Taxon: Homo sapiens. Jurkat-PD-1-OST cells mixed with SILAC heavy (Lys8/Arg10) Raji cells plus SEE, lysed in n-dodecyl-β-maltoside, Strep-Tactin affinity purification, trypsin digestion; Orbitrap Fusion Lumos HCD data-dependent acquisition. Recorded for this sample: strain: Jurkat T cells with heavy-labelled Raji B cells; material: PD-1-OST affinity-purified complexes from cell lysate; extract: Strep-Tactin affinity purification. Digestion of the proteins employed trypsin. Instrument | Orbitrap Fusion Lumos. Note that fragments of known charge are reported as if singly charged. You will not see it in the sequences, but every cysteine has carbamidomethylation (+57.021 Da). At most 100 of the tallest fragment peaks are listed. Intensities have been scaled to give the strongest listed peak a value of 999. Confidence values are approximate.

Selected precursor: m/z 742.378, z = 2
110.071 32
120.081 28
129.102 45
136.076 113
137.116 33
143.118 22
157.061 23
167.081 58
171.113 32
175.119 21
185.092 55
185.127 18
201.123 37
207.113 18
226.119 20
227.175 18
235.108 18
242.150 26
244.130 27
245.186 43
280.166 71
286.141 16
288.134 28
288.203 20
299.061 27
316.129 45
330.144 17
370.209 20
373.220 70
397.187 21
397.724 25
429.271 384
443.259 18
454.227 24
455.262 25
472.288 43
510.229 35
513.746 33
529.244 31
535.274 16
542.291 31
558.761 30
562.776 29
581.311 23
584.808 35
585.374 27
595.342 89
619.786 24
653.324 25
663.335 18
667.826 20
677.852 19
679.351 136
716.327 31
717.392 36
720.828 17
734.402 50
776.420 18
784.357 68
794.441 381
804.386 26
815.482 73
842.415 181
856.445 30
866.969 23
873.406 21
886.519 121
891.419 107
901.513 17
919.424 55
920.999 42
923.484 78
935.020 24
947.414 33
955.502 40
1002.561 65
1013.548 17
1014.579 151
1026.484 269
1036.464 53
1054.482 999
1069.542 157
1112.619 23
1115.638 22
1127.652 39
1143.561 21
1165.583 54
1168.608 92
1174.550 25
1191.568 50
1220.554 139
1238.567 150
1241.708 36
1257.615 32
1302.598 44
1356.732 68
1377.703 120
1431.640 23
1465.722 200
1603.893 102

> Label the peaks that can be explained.
185.127 -> y(1) +R(+10.01); 242.150 -> y(2) +G; 455.262 -> y(5) +AAA; 542.291 -> y(6) +S; 679.351 -> y(7) +H; 842.415 -> y(8) +Y; 955.502 -> y(9) +L; 1069.542 -> y(10) +N; 535.274 -> y(10)^2+; 1168.608 -> y(11) +V; 584.808 -> y(11)^2+; 677.852 -> y(12)^2+ +W; 316.129 -> b(2) +EW; 529.244 -> b(4) +VN; 397.187 -> b(3)-H2O; 288.134 -> a(2); 110.071 -> imm(H); 136.076 -> imm(Y)

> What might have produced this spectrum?
EWVNLYHSAAAGR(+10.01)
Confidence: 90%
Alternatives: none close

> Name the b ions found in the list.
b2 and b4.

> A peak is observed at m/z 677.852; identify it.
The ion observed at m/z 677.852 is y(12)^2+. It represents the last 12 residues (WVNLYHSAAAGR), charge 2+.

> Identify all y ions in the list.
y1, y2, y5, y6, y7, y8, y9, y10, y11 and y12.

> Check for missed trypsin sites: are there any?
There are none.